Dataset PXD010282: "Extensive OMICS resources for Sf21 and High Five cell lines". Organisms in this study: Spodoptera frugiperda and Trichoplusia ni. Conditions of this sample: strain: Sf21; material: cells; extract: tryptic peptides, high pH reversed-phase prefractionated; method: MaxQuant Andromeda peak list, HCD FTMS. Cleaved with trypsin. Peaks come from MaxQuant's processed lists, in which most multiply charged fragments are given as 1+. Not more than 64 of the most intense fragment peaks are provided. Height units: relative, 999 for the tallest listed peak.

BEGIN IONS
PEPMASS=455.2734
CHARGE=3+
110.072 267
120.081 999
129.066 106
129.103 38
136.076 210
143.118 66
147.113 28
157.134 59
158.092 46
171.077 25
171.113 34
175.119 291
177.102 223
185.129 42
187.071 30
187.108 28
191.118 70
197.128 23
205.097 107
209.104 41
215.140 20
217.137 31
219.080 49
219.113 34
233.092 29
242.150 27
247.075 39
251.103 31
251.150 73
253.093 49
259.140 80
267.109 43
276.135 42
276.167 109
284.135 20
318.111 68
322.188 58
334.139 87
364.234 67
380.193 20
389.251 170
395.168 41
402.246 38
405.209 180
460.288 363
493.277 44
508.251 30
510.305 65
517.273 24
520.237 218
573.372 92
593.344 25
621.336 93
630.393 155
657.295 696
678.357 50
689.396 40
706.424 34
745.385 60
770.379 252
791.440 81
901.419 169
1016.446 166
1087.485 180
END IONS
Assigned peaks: 175.119 is y1 +R, 276.167 is y2 +T, 389.251 is y3 +L, 460.288 is y4 +A, 573.372 is y5 +L, 630.393 is y6 +G, 364.234 is b3 +LLH, 493.277 is b4 +E, 621.336 is b5 +Q, 791.440 is b7 +LG, 158.092 is y1-NH3, 259.140 is y2-NH3, 593.344 is a5, 242.150 is internal GLA, 380.193 is internal LHE, 395.168 is internal HEQ, 508.251 is internal LHEQ, 110.072 is imm. H
Top candidate: LLHEQLGLALTR (prob. 99%)
Modifications: none; Bond coverage: 9 of 11; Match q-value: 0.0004; Organism: Spodoptera frugiperda; Precursor neutral mass: 1362.798 Da